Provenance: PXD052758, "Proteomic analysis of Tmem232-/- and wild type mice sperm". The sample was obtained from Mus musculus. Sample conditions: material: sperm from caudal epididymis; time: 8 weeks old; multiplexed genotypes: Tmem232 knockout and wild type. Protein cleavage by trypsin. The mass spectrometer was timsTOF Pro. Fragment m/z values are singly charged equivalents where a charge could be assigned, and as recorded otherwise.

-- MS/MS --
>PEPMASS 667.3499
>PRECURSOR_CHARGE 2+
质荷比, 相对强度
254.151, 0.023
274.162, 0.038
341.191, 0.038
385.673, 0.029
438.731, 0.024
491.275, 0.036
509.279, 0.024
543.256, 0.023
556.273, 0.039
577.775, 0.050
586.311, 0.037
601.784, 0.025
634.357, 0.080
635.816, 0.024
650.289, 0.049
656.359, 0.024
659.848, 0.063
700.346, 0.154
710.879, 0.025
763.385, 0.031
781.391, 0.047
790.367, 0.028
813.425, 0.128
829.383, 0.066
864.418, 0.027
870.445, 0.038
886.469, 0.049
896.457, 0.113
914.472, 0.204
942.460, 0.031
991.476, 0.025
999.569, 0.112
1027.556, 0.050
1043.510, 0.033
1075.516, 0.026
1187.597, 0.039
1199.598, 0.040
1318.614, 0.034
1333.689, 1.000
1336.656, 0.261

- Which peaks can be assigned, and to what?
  {"b3": 341.191, "y5": 634.357, "b6": 700.346, "b7": 813.425, "y7": 896.457, "b8": 914.472, "b9": 1027.556, "b10": 1187.597, "p": 1333.689}

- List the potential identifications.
  SPRPFDLTLC(cam)K
Confidence: confident

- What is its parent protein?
  Inactive ribonuclease-like protein 10 (Rnase10, Q9D5A9), residues 163 to 173.